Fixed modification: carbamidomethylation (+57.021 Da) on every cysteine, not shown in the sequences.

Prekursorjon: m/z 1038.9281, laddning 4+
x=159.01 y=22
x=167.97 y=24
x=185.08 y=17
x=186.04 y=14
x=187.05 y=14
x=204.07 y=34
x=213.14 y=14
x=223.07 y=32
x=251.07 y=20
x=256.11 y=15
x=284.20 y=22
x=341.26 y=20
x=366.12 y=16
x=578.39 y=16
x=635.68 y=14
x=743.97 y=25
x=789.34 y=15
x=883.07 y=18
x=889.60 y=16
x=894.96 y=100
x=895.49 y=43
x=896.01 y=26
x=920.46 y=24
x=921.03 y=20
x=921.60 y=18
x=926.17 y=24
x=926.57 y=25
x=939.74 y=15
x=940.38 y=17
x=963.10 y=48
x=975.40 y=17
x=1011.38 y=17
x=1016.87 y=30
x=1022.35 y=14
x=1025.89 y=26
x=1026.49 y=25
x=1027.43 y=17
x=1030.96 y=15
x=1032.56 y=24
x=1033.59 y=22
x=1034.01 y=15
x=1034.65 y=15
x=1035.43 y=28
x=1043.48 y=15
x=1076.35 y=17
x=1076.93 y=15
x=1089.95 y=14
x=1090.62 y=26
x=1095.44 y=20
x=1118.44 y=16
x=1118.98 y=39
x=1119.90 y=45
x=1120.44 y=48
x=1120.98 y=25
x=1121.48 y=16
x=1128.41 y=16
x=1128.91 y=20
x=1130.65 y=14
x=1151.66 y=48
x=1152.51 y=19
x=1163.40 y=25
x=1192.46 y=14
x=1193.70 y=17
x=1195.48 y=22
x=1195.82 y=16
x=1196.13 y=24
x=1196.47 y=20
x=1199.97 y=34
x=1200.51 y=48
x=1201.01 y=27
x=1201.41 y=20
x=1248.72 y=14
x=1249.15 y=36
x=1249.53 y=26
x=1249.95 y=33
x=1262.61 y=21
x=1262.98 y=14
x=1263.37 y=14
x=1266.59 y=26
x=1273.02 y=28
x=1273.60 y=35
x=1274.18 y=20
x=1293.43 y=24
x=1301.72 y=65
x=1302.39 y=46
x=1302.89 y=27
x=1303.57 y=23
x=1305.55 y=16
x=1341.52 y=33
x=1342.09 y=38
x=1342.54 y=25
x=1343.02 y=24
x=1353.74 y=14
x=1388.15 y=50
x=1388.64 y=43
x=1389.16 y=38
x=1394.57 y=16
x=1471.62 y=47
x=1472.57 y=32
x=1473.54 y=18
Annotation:
  578.39 y9++
  743.97 y12++ +TDD
  883.07 y14++ +YD
  1076.35 y18++
  1119.90 y19++ +S
  1199.97 y20++ +C
  1293.43 y21++ +W
  1341.52 y22++ +P
  894.96 y22+++
  1249.15 y32+++
  251.07 b2 +SY
  1471.62 b14
  223.07 a2
  1301.72 y34+++ or b12
  159.01 immonium W
  1472.57 b14 M+1
Putative peptide: SYSACTTDGRSDGLPWCSTTANYDTDDRFGFCPSER (prob. 99%)
Elemental formula: C172H250N50O65S3; Precursor mass error: -3.0 ppm; Explained intensity: 22%; Bond coverage: 10 of 35; Observed mass: 4151.683 Da

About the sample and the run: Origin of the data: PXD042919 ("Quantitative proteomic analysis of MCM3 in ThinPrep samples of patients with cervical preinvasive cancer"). The sample analysed here came from Homo sapiens. Conditions of this sample: material: cervical cytology cells (ThinPrep liquid-based sample); method: Orbitrap Fusion, DDA. Protease for the digest: trypsin. Fragment masses are of low resolution, good to about 0.5 m/z.